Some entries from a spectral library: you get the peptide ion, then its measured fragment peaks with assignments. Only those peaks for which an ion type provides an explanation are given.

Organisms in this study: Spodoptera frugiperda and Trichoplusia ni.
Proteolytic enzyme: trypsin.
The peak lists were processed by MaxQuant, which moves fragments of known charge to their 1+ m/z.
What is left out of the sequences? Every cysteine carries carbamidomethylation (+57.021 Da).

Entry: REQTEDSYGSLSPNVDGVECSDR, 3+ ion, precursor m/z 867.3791
136.076 / 43 = Y immonium,
175.119 / 38 = y(1),
537.206 / 15 = y(4),
644.297 / 9 = b(5),
666.248 / 21 = y(5),
759.328 / 29 = b(6),
822.339 / 62 = y(7),
828.347 / 13 = b(7)-18,
846.358 / 25 = b(7),
937.366 / 52 = y(8),
1009.420 / 13 = b(8),
1036.434 / 22 = y(9),
1066.439 / 15 = b(9),
1135.463 / 48 = b(10)-18,
1150.478 / 17 = y(10),
1153.476 / 29 = b(10),
1230.519 / 11 = y(11)-17,
1238.562 / 16 = a(11),
1247.532 / 100 = y(11),
1266.562 / 13 = b(11),
1325.595 / 14 = a(12),
1334.570 / 33 = y(12),
1353.593 / 33 = b(12)
Estimated confidence: 0.99